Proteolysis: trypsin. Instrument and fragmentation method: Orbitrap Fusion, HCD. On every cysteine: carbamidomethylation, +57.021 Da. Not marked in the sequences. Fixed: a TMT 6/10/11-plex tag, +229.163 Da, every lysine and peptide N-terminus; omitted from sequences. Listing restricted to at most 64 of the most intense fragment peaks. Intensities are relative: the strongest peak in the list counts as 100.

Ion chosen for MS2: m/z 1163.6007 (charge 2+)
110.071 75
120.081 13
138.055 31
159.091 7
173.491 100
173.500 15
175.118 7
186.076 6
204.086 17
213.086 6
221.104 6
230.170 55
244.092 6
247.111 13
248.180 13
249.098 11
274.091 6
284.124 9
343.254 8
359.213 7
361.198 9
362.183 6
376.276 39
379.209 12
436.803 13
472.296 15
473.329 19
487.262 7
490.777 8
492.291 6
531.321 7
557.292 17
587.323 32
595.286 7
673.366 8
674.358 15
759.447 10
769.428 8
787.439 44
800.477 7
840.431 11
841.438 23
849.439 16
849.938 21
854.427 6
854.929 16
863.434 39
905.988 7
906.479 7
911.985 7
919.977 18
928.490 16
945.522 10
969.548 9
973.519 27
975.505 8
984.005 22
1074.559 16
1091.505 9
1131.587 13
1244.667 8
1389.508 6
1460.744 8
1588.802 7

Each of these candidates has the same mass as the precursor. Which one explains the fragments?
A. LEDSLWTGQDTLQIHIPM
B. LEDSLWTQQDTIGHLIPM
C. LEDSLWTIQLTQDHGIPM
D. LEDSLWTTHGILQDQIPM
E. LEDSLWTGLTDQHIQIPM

E (LEDSLWTGLTDQHIQIPM). Totals of matched b and y ions: 11 for A, 9 for B, 9 for C, 10 for D and 15 for E.

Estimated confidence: 99%
Fragment annotation: 247.111 -> y2, 343.254 -> b1, 472.296 -> b2, 587.323 -> b3, 674.358 -> b4, 787.439 -> b5, 973.519 -> b6, 1074.559 -> b7, 1131.587 -> b8, 1244.667 -> b9, 1460.744 -> b11, 1588.802 -> b12, 863.434 -> b13^2+, 919.977 -> b14^2+, 984.005 -> b15^2+, 769.428 -> b5-H2O, 854.427 -> b13-H2O^2+, 759.447 -> a5, 945.522 -> a6, 244.092 -> int(DQ), 379.209 -> int(QHI), 492.291 -> int(HIQI), 110.071 -> immonium H, 159.091 -> immonium W, 230.170 -> tag ion